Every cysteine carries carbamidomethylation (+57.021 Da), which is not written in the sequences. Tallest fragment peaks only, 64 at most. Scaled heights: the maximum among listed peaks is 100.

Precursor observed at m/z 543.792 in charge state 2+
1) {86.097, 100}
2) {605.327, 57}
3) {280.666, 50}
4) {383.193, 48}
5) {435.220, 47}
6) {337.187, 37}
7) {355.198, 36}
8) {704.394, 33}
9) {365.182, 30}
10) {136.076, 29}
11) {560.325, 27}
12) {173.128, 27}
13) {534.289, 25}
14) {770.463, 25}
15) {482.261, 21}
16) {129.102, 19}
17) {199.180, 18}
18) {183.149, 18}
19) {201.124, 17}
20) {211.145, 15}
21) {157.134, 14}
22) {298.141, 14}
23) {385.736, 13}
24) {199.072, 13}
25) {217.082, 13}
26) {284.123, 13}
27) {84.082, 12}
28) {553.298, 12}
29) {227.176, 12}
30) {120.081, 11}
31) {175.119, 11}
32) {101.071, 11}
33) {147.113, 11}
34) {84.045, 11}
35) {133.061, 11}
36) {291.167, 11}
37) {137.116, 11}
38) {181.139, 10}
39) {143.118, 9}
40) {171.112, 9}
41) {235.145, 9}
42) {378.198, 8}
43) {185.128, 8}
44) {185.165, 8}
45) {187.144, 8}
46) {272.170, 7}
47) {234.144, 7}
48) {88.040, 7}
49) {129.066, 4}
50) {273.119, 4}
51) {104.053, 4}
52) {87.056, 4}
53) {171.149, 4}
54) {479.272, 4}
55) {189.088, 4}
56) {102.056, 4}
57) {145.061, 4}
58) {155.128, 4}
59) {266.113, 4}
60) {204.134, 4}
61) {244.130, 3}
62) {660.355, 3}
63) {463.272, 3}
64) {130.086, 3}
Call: (-17.03)-QATVVAVGSGSK - 0.99
Modifications: cyclisation to pyroglutamate on the N-terminus | Share of listed intensity explained: 41% | Species: Homo sapiens | Observed mass: 1085.569 Da | Stretches of unproven order: Q1-T3
Annotated peaks:
84.045,a(1)
84.082,immonium K-NH3
101.071,immonium Q
129.102,y(1)-H2O
130.086,y(1)-NH3
147.113,y(1)
234.144,y(2)
244.130,internal VGS
266.113,b(3)-H2O
284.123,b(3)
291.167,y(3)
355.198,a(4)
365.182,b(4)-H2O
378.198,y(4)
383.193,b(4)
435.220,y(5)
479.272,y(11)-H2O 2+
482.261,b(5)
534.289,y(6)
553.298,b(6)
605.327,y(7)
704.394,y(8)

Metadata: Organism(s): Homo sapiens. Conditions of this sample: method: SILAC-SPROX, Q Exactive; silac mixed cell lines: MCF-7 and MDA-MB-231. Fragmentation by HCD.